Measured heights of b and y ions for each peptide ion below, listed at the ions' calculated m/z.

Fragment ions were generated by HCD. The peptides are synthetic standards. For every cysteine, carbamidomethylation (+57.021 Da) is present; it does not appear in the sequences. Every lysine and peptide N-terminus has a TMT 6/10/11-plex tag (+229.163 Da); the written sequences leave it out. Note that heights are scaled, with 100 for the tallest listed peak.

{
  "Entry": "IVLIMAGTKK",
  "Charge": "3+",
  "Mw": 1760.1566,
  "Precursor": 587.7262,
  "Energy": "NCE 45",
  "ms2": {"343.254": [100, "b1"],"367.270": [3, "y2^2"],"376.276": [46, "y1"],"417.794": [2, "y3^2"],"442.323": [96, "b2"],"446.305": [7, "y4^2"],"481.824": [11, "y5^2"],"547.344": [14, "y6^2"],"555.407": [87, "b3"],"603.886": [11, "y7^2"],"660.428": [10, "y8^2"],"668.491": [43, "b4"],"693.451": [1, "b9^2"],"709.962": [6, "y9^2"],"799.531": [18, "b5"],"834.581": [4, "y3"],"870.568": [8, "b6"],"891.603": [17, "y4"],"927.590": [5, "b7"],"962.640": [21, "y5"],"1028.638": [3, "b8"],"1093.680": [21, "y6"],"1206.764": [9, "y7"],"1319.849": [3, "y8"]}
}

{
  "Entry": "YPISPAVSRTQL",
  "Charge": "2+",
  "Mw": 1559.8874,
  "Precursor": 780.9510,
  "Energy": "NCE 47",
  "ms2": {"132.102": [3, "y1"],"260.160": [5, "y2"],"361.208": [5, "y3"],"393.234": [100, "b1"],"436.253": [2, "y8^2"],"490.286": [17, "b2"],"517.309": [4, "y4"],"603.370": [14, "b3"],"604.341": [7, "y5"],"690.402": [18, "b4"],"703.410": [3, "y6"],"774.447": [4, "y7"],"858.492": [8, "b6"],"871.500": [9, "y8"],"958.532": [10, "y9"],"1044.593": [1, "b8"],"1071.616": [3, "y10"],"1168.668": [12, "y11"]}
}

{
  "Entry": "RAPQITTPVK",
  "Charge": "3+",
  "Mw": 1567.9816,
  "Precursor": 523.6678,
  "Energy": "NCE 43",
  "ms2": {"193.639": [18, "b1^2"],"229.158": [5, "b2^2"],"277.684": [24, "b3^2"],"286.702": [46, "y3^2"],"337.226": [3, "y4^2"],"341.714": [93, "b4^2"],"376.276": [100, "y1"],"386.271": [15, "b1"],"398.256": [20, "b5^2"],"448.779": [20, "b6^2"],"457.308": [4, "b2"],"475.344": [36, "y2"],"499.303": [9, "b7^2"],"547.830": [1, "b8^2"],"554.361": [9, "b3"],"572.397": [68, "y3"],"597.364": [1, "b9^2"],"673.445": [12, "y4"],"682.420": [13, "b4"],"774.492": [8, "y5"],"795.504": [3, "b5"],"887.576": [2, "y6"],"896.552": [2, "b6"],"997.599": [2, "b7"]}
}

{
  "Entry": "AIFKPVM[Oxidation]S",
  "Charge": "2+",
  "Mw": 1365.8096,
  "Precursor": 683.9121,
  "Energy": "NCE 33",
  "ms2": {"253.085": [9, "y2"],"301.207": [55, "b1"],"414.291": [45, "b2"],"449.206": [18, "y4"],"459.812": [100, "b4^2"],"557.873": [82, "b6^2"],"561.360": [18, "b3"],"631.391": [36, "b7^2"],"806.464": [9, "y5"],"918.618": [18, "b4"],"953.533": [18, "y6"],"1066.617": [9, "y7"]}
}

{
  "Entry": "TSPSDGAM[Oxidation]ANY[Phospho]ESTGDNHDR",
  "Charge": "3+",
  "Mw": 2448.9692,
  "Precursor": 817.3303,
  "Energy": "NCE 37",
  "ms2": {"175.119": [31, "y1"],"290.146": [22, "y2"],"331.218": [13, "b1"],"407.676": [5, "y7^2"],"418.250": [33, "b2"],"427.205": [14, "y3"],"451.192": [7, "y8^2"],"541.248": [57, "y4"],"602.335": [17, "b4"],"713.296": [42, "y6"],"717.362": [63, "b5"],"774.383": [68, "b6"],"814.344": [24, "y7"],"845.420": [100, "b7"],"901.376": [55, "y8"],"992.456": [21, "b8"],"1030.418": [36, "y9"],"1063.493": [9, "b9"],"1273.448": [16, "y10"],"1387.491": [11, "y11"]}
}

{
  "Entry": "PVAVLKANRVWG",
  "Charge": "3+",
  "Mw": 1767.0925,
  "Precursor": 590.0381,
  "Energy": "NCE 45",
  "ms2": {"262.119": [22, "y2"],"426.291": [48, "b2"],"497.328": [100, "b3"],"533.873": [56, "b6^2"],"569.392": [22, "b7^2"],"596.397": [55, "b4"],"626.413": [17, "b8^2"],"631.331": [15, "y5"],"636.393": [17, "y9^2"],"671.911": [29, "y10^2"],"702.368": [22, "y6"],"709.481": [28, "b5"],"1059.626": [21, "y7"],"1172.710": [18, "y8"],"1271.779": [17, "y9"]}
}

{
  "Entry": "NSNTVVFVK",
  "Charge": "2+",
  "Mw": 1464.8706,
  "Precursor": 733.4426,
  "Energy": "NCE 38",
  "ms2": {"344.213": [47, "b1"],"376.276": [100, "y1"],"431.245": [25, "b2"],"475.344": [45, "y2"],"545.288": [32, "b3"],"622.413": [64, "y3"],"646.336": [58, "b4"],"721.481": [47, "y4"],"745.404": [78, "b5"],"820.549": [14, "y5"],"844.473": [63, "b6"],"921.597": [10, "y6"],"991.541": [34, "b7"],"1035.640": [7, "y7"],"1090.609": [14, "b8"],"1122.672": [7, "y8"]}
}

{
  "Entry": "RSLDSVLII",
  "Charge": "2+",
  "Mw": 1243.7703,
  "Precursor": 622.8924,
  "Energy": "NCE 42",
  "ms2": {"132.102": [7, "y1"],"245.186": [16, "y2"],"351.211": [100, "b4^2"],"386.271": [7, "b1"],"394.727": [94, "b5^2"],"444.261": [74, "b6^2"],"500.803": [45, "b7^2"],"557.345": [3, "b8^2"],"586.387": [4, "b3"],"701.414": [48, "b4"],"788.446": [36, "b5"],"859.513": [57, "y8"],"887.515": [54, "b6"],"1000.599": [33, "b7"]}
}

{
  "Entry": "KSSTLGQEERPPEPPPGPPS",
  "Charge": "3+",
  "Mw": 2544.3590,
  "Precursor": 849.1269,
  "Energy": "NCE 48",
  "ms2": {"203.103": [100, "y2"],"294.218": [4, "b1^2"],"300.155": [64, "y3"],"337.734": [4, "b2^2"],"357.177": [5, "y4"],"381.250": [9, "b3^2"],"431.774": [15, "b4^2"],"454.230": [10, "y5"],"488.316": [9, "b5^2"],"516.826": [8, "b6^2"],"551.282": [22, "y6"],"580.856": [12, "b7^2"],"587.428": [17, "b1"],"645.377": [10, "b8^2"],"648.335": [3, "y7"],"674.460": [4, "b2"],"709.898": [6, "b9^2"],"761.492": [5, "b3"],"787.949": [4, "b10^2"],"862.540": [6, "b4"],"949.523": [4, "b13^2"],"975.624": [3, "b5"],"1032.645": [3, "b6"],"1160.704": [2, "b7"],"1289.747": [1, "b8"],"1418.789": [1, "b9"]}
}

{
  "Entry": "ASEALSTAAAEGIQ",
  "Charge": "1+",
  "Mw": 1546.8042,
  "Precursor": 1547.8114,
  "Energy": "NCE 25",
  "ms2": {"301.207": [5, "b1"],"517.282": [13, "b3"],"588.319": [13, "b4"],"701.403": [35, "b5"],"788.435": [26, "b6"],"889.483": [27, "b7"],"960.500": [52, "y10"],"1031.537": [74, "y11"],"1102.594": [66, "b10"],"1231.637": [82, "b11"],"1288.658": [37, "b12"],"1401.742": [100, "b13"]}
}

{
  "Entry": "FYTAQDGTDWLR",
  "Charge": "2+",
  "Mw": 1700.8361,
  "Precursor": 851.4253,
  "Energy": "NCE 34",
  "ms2": {"175.119": [74, "y1"],"288.203": [14, "y2"],"377.239": [44, "b1"],"474.282": [100, "y3"],"540.302": [42, "b2"],"641.350": [19, "b3"],"712.387": [27, "b4"],"747.378": [82, "y6"],"840.445": [21, "b5"],"955.472": [48, "b6"],"990.464": [13, "y8"],"1061.501": [12, "y9"],"1162.549": [18, "y10"],"1228.568": [59, "b9"],"1325.612": [27, "y11"]}
}